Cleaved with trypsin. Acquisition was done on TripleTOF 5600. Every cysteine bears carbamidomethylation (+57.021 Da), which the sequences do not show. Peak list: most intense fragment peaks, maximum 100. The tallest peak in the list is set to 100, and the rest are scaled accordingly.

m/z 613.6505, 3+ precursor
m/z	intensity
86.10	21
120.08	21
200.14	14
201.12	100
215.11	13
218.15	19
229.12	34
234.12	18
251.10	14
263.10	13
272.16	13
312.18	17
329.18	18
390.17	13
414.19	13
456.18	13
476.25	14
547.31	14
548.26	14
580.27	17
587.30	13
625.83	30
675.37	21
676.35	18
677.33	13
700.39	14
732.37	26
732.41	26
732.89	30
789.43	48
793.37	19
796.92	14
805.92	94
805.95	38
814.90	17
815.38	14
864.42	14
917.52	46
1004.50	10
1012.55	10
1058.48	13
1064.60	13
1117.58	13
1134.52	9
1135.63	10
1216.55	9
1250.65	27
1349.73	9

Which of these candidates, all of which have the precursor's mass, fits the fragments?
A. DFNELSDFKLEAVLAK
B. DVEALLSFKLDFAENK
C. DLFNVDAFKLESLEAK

(C)

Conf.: 99%
Marked peaks:
  218.15 y(2)
  547.31 y(5)
  676.35 y(6)
  789.43 y(7)
  917.52 y(8)
  1064.60 y(9)
  1135.63 y(10)
  1250.65 y(11)
  625.83 y(11)^2
  1349.73 y(12)
  675.37 y(12)^2
  805.92 y(14)^2
  229.12 b(2)
  329.18 y(3)-H2O
  796.92 y(14)-H2O^2
  201.12 a(2)
  86.10 immonium L/I
  120.08 immonium F